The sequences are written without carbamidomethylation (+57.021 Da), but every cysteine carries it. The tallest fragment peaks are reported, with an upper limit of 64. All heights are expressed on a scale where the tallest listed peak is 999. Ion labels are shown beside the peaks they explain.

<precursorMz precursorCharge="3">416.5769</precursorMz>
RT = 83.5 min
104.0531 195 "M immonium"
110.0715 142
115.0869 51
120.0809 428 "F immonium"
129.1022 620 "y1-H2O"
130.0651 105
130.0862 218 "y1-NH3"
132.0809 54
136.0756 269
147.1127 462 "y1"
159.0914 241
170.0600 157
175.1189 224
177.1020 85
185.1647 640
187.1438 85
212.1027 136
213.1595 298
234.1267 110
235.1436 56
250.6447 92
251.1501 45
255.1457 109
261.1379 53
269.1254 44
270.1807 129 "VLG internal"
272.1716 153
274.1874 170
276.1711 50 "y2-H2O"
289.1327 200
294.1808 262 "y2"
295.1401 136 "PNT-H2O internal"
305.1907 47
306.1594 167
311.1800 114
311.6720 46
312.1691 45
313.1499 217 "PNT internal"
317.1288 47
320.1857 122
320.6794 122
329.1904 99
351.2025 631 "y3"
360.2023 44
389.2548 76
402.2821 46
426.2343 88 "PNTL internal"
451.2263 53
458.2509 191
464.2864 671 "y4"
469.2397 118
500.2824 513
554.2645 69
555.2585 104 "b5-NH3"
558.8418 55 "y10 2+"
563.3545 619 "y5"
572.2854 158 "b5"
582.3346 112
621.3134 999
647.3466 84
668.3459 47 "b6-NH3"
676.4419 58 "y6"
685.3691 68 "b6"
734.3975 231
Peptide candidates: {"MKPNTLVLGFK": 0.99}
Modifications: none
Monoisotopic mass: 1246.7108 Da
Error: -1.5 ppm
Backbone bonds with an ion: 7 of 10
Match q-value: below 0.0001
Protein's organism: Mus musculus
Order taken from the database: K2-T5

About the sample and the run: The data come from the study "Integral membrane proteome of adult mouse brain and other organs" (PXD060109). Species of origin: Mus musculus. Sample details: genotype: wild type; material: intestine; extract: integral membrane fraction (carbonate-extracted); time: adult. Digestion of the proteins employed trypsin.